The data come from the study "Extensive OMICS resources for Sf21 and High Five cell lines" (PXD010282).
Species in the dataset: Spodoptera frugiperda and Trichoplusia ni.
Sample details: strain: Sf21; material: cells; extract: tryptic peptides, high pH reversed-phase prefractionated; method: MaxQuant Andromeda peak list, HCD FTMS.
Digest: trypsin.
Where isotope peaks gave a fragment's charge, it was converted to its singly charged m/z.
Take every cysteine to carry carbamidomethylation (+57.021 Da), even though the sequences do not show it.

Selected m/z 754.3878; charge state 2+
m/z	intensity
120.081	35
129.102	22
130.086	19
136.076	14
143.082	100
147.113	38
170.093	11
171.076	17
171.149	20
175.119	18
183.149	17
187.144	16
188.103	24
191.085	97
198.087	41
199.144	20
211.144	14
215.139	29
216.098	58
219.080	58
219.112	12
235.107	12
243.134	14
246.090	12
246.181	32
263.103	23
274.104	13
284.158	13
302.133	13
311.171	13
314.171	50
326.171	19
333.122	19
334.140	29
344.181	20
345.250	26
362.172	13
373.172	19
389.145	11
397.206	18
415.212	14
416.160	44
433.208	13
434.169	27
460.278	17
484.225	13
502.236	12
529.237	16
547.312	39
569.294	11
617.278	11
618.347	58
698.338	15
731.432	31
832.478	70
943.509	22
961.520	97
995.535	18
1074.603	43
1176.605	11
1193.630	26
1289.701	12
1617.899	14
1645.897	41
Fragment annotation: y1+ (147.113); y2+ (246.181); y3+ (345.250); y4+ (460.278); y5+ (547.312); y6+ (618.347); y7+ (731.432); y8+ (832.478); y9+ (961.520); y10+ (1074.603); y12+ (1289.701); b2+ (219.080); b3+ (333.122); b4+ (434.169); y1-H2O+ (129.102); y1-NH3+ (130.086); y9-H2O+ (943.509); b4-H2O+ (416.160); b5-H2O+ (529.237); a2+ (191.085); internal-VV-CO (171.149); internal-TL-CO (187.144); internal-NT-CO (188.103); internal-NT-H2O (198.087); internal-VV (199.144); internal-TL (215.139); internal-NT (216.098); internal-LE (243.134); internal-MN (246.090); internal-ASD (274.104); internal-SDV (302.133); internal-DVV (314.171); internal-TLE-H2O (326.171); internal-TLE (344.181); internal-ASDV (373.172)
Matches:
- SMNTLETLASDVVK	confident, 99%
Chemical formula: C63H110N16O24S | Calculated monoisotopic mass: 1506.7600 Da | Explained intensity: 67% | Bond coverage: 12 of 13 | Protein's organism: Spodoptera frugiperda | Neutral mass: 1506.761 Da | Residues the ladder does not order: S1-M2